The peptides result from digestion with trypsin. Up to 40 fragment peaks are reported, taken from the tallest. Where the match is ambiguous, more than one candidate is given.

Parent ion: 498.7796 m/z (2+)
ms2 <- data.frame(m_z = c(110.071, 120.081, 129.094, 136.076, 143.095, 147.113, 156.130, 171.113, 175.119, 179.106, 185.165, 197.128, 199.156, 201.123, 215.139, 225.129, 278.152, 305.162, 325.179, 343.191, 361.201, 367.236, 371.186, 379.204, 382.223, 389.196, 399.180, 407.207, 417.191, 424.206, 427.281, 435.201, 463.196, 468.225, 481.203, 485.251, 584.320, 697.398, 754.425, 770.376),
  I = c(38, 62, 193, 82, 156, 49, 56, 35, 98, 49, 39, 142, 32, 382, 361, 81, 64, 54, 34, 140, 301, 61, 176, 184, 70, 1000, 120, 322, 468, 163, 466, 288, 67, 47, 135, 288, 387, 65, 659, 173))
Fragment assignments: 175.119 -> y1, 485.251 -> y3, 584.320 -> y4, 697.398 -> y5, 754.425 -> y6, 305.162 -> y2-NH3, 468.225 -> y3-NH3, 215.139 -> a2, 120.081 -> immonium F, 136.076 -> immonium Y
Best hit: EIGLVYFR - confident
Modified residues: none
Elemental formula: C48H73N11O12
Intensity explained: 28%
Backbone bonds with an ion: 5 of 7
Measured neutral mass: 995.545 Da